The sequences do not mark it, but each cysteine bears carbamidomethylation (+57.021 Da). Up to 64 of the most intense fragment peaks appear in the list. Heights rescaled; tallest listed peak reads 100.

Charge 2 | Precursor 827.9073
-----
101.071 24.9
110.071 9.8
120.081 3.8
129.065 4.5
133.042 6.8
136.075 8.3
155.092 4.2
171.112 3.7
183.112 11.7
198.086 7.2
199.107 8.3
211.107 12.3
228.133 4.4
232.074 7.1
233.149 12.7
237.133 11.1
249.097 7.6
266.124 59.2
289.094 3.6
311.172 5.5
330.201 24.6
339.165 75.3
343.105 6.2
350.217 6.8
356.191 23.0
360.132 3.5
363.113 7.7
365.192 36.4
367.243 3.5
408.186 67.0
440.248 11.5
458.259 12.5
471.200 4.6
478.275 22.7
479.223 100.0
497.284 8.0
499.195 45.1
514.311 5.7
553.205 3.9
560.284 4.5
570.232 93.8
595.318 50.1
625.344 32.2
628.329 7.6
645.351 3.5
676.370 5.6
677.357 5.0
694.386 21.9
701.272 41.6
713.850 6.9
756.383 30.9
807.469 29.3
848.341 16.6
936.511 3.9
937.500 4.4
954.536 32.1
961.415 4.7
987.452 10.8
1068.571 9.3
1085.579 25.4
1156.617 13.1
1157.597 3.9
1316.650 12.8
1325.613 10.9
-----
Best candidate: (pyro)-QVQCAMFIVHQPTL
Probability: 0.99
Modifications: cyclisation to pyroglutamate on the N-terminus
Formula: C74H115N19O20S2
Intensity explained: 70%
From protein: Ribulose bisphosphate carboxylase small subunit, chloroplastic (RBCS, A0A176W791)
Residues: 168-181
Neutral mass: 1653.800 Da
Order taken from the database: Q1-V2, T13-L14
Assignments: 101.071 (imm(Q)), 110.071 (imm(H)), 120.081 (imm(F)), 133.042 (imm(C(cam))), 171.112 (int PT-28), 183.112 (a2), 199.107 (int PT), 211.107 (b2), 228.133 (int VQ), 232.074 (int CA), 233.149 (y2), 237.133 (int VH), 266.124 (int HQ), 289.094 (int QC), 311.172 (a3), 330.201 (y3), 339.165 (b3), 350.217 (int IVH), 360.132 (int QCA), 363.113 (int CAM), 365.192 (int VHQ), 440.248 (y4-18), 458.259 (y4), 471.200 (a4), 478.275 (int IVHQ), 497.284 (int FIVH), 499.195 (b4), 553.205 (b5-17), 570.232 (b5), 595.318 (y5), 676.370 (y6-18), 677.357 (y6-17), 694.386 (y6), 701.272 (b6), 713.850 (y12-18(2+)), 807.469 (y7), 848.341 (b7), 954.536 (y8), 961.415 (b8), 1085.579 (y9), 1156.617 (y10), 1316.650 (y11), 1325.613 (b11)

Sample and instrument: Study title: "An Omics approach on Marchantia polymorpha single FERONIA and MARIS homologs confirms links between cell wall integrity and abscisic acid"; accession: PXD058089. Sample organism: Marchantia polymorpha. Proteins were digested with trypsin. Fragment spectra were generated by HCD and measured on Q Exactive Plus.